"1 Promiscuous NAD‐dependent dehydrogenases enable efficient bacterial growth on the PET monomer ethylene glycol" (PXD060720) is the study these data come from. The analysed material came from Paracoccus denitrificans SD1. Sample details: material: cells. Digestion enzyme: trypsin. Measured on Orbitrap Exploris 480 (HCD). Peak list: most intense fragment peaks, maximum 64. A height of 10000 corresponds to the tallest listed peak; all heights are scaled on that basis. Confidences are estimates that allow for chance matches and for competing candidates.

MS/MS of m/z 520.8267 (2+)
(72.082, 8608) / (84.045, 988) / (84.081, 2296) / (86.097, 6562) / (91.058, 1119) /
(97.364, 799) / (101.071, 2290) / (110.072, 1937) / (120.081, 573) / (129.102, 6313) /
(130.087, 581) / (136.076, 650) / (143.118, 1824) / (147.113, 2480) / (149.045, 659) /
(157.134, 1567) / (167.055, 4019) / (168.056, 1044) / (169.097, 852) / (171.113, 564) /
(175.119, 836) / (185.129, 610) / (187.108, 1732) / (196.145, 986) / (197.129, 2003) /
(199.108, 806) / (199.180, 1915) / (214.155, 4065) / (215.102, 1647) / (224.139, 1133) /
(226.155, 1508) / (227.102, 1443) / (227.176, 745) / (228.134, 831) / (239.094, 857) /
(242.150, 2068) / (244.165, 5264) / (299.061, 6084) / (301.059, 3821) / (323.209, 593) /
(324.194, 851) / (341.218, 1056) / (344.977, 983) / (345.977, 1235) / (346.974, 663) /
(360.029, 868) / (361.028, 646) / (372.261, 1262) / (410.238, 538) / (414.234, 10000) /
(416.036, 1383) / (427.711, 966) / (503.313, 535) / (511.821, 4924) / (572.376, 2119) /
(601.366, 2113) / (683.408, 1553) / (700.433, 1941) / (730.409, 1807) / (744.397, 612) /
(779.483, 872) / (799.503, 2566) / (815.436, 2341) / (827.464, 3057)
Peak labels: 147.113 = y1, 244.165 = y2, 372.261 = y3, 572.376 = y5, 700.433 = y6, 799.503 = y7, 242.150 = b2, 341.218 = b3, 129.102 = y1-18, 130.087 = y1-17, 226.155 = y2-18, 683.408 = y6-17, 224.139 = b2-18, 323.209 = b3-18, 324.194 = b3-17, 779.483 = b7-18, 101.071 = a1, 214.155 = a2, 511.821 = p-18^2, 72.082 = Imm-V, 84.045 = Imm-Q-17, 84.081 = Imm-K-17, 86.097 = Imm-L/I
Candidates, best first: {"QLVQSLKPK": "almost certain"}
Explained intensity: 48% | Backbone bonds with an ion: 6 of 8 | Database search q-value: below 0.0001 | Protein match: Ppx/GppA phosphatase (Pden_1303, A1B1L4) | Organism: Paracoccus denitrificans | Neutral mass: 1039.639 Da | Residues the ladder does not order: Q1-L2, S5-L6